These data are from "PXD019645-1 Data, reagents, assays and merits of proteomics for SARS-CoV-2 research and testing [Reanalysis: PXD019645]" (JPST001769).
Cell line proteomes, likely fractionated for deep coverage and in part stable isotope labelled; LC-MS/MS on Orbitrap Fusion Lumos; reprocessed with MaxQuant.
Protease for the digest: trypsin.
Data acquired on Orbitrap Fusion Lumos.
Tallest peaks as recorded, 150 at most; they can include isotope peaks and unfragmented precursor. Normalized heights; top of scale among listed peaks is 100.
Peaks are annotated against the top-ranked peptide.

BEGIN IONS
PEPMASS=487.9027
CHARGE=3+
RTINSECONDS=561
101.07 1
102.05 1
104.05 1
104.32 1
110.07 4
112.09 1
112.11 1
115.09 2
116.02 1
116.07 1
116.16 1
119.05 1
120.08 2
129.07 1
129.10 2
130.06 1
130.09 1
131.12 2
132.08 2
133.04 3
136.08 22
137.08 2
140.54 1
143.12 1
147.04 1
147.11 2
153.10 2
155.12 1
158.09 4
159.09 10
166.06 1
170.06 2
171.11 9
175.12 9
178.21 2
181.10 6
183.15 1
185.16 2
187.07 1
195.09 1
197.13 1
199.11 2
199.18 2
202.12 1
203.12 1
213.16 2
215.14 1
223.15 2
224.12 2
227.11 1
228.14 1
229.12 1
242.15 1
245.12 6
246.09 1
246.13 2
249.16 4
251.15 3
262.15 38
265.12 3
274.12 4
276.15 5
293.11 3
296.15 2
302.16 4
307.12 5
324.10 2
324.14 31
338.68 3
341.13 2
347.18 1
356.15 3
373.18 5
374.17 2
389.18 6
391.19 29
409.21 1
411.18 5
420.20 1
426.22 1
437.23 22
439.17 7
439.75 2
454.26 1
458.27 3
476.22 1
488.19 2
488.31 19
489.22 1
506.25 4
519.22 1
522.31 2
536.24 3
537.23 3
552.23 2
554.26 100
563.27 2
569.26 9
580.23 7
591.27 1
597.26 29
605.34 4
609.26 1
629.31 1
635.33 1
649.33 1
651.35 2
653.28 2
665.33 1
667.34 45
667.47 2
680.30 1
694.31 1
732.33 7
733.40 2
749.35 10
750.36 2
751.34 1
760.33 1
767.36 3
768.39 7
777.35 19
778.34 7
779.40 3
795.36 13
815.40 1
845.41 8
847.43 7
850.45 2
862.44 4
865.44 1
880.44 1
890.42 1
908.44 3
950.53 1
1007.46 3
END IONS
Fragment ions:
- 175.12: y1
- 262.15: y2
- 391.19: y3
- 554.26: y4
- 667.34: y5
- 768.39: y6
- 865.44: y7
- 324.14: b2
- 437.23: b3
- 597.26: b4
- 694.31: b5
- 795.36: b6
- 908.44: b7
- 158.09: y1-NH3
- 245.12: y2-NH3
- 373.18: y3-H2O
- 374.17: y3-NH3
- 536.24: y4-H2O
- 537.23: y4-NH3
- 649.33: y5-H2O
- 847.43: y7-H2O
- 1007.46: y8-H2O
- 629.31: y10-H2O(2+)
- 777.35: b6-H2O
- 389.18: b6-H2O(2+)
- 890.42: b7-H2O
- 296.15: a2
- 569.26: a4
- 767.36: a6
- 171.11: int PT-CO
- 181.10: int PT-H2O
- 197.13: int TL-H2O
- 199.11: int PT
- 215.14: int TL
- 223.15: int HL-CO
- 246.13: int LC(+57.02)-CO
- 251.15: int HL
- 265.12: int YE-CO
- 274.12: int LC(+57.02)
- 293.11: int YE
- 411.18: int HLC(+57.02)
- 102.05: imm. E
- 110.07: imm. H
- 112.09: imm. R-NH3
- 133.04: imm. C(cam)
- 136.08: imm. Y
- 159.09: imm. W
- 137.08: imm. Y+i
Peptide call: WHLC(+57.02)PTLYESR
Match confidence: near certain
Calculated mass: 1460.6871 Da; Share of listed intensity explained: 71%; Residues the ladder does not order: W1-H2